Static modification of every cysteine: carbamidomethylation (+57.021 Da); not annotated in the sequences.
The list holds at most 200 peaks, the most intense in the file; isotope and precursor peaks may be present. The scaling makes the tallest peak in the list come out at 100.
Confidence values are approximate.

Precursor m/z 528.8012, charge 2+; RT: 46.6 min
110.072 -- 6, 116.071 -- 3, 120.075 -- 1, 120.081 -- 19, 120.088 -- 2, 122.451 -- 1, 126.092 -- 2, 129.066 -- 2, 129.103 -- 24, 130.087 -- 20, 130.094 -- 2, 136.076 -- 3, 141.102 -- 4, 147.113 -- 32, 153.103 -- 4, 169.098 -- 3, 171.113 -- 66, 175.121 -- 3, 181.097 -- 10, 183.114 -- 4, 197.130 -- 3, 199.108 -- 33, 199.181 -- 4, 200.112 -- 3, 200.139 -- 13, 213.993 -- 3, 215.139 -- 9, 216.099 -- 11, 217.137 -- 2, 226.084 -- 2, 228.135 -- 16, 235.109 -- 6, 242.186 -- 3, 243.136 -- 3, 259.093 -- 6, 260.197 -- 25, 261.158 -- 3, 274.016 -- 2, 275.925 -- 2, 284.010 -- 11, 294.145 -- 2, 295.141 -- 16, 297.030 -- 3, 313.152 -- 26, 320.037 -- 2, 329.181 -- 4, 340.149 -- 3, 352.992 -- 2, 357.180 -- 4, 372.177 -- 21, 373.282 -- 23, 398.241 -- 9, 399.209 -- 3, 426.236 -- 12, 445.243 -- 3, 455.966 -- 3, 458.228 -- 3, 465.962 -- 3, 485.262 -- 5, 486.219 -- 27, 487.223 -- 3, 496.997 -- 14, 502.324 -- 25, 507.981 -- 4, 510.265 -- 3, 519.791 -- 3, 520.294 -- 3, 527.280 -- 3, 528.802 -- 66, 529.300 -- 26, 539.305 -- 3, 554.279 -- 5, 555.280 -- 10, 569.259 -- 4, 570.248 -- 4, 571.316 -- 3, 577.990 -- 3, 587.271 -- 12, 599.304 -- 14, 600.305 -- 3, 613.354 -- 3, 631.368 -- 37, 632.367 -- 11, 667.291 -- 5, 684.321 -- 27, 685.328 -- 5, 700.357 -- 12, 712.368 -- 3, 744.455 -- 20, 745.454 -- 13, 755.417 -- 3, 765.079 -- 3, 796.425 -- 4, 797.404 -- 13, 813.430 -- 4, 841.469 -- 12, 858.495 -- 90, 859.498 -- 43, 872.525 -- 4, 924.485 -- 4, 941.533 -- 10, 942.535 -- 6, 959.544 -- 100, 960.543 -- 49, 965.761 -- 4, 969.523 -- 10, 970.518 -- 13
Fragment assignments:
147.113	y1+ +K
260.197	y2+ +L
373.282	y3+ +I
502.324	y4+ +E
631.368	y5+ +E
744.455	y6+ +I
858.495	y7+ +N
959.544	y8+ +T
199.108	b2+ +PT
313.152	b3+ +N
426.236	b4+ +I
555.280	b5+ +E
684.321	b6+ +E
797.404	b7+ +I
129.103	y1-H2O+
130.087	y1-NH3+
242.186	y2-H2O+
613.354	y5-H2O+
841.469	y7-NH3+
941.533	y8-H2O+
181.097	b2-H2O+
295.141	b3-H2O+
667.291	b6-NH3+
171.113	a2+
398.241	a4+
527.280	a5+
520.294	parent-NH3++
528.802	parent++
200.139	internal-NI-CO
215.139	internal-IE-CO
216.099	internal-TN
228.135	internal-NI
243.136	internal-IE
259.093	internal-EE
329.181	internal-TNI
357.180	internal-NIE
372.177	internal-IEE
458.228	internal-TNIE
485.262	internal-IEEI
486.219	internal-NIEE
200.112	b2+ M+1
487.223	internal-NIEE M+1
529.300	parent++ M+1
632.367	y5+ M+1
685.328	b6+ M+1
745.454	y6+ M+1
859.498	y7+ M+1
942.535	y8-H2O+ M+1
960.543	y8+ M+1
Peptide: PTNIEEILK, very strong, 99%
Mods: none
Molecular formula: C47H81N11O16
Precursor error: +1.5 ppm
Share of listed intensity explained: 80%
Source protein: Tropomodulin-4 (TMOD4, Q9NZQ9)
Order not shown by the fragments: none

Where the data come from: Species: Homo sapiens. The technique used to fragment the peptides was HCD.